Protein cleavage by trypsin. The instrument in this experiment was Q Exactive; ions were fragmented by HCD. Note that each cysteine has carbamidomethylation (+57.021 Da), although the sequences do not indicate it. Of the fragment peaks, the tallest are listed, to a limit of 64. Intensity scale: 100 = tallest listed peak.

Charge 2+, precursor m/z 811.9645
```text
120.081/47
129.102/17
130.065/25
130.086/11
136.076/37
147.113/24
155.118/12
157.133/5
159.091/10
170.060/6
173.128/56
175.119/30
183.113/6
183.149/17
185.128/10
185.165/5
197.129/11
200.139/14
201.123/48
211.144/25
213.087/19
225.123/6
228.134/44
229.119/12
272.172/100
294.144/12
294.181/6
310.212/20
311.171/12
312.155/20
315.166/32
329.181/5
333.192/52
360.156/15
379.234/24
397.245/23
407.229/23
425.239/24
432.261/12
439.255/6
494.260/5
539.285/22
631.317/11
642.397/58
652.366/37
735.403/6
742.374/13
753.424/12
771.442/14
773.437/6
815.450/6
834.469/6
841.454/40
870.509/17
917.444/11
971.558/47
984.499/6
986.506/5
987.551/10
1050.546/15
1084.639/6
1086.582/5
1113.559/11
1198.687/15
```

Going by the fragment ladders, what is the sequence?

The neutral mass is 1621.914 Da for the 2+ precursor at m/z 811.9645.

From the C-terminus, the y series, with water plus one proton (19.018) as its origin:
y1 147.113: +128.095 = K
y2 333.192: +186.079 = W
y3 432.261: +99.069 = V
y5 642.397: +210.136 = a gap (could be L/I + P, in either order)
y6 771.442: +129.045 = E
y7 870.509: +99.067 = V
y8 971.558: +101.049 = T
y9 1084.639: +113.081 = L/I
y10 1198.687: +114.048 = N
The whole peptide (MH+) lies 424.23 above the last y ion, matching a stretch that the mass alone does not identify

The b ions, taken from the N-terminus, build up from a proton (1.007):
b(n) 225.123: +224.116 = a stretch that the mass alone does not identify
b(n) 312.155: +87.032 = S
b(n) 425.239: +113.084 = L/I
b(n) 539.285: +114.046 = N
b(n) 652.366: +113.081 = L/I

What the steps support is [224.116 Da]SLNLTVE[210.136 Da]VWK; they leave the rest open. I and L are not distinguished.

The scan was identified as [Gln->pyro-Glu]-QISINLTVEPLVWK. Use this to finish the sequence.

[Gln->pyro-Glu]-QI weighs 224.116, for the gap of 224.116.
PL weighs 210.137, for the gap of 210.136.
The peptide's calculated mass is 1621.908 Da.

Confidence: 99%
Matched peaks:
mz,ion
147.113,y1+
333.192,y2+
432.261,y3+
642.397,y5+
771.442,y6+
870.509,y7+
971.558,y8+
1084.639,y9+
1198.687,y10+
225.123,b2+
312.155,b3+
425.239,b4+
539.285,b5+
652.366,b6+
129.102,y1-H2O+
130.086,y1-NH3+
294.144,b3-H2O+
407.229,b4-H2O+
735.403,b7-H2O+
834.469,b8-H2O+
197.129,a2+
397.245,a4+
310.212,int. PLV
311.171,int. NLT-H2O
315.166,int. SIN
329.181,int. NLT
439.255,int. VEPL
159.091,imm W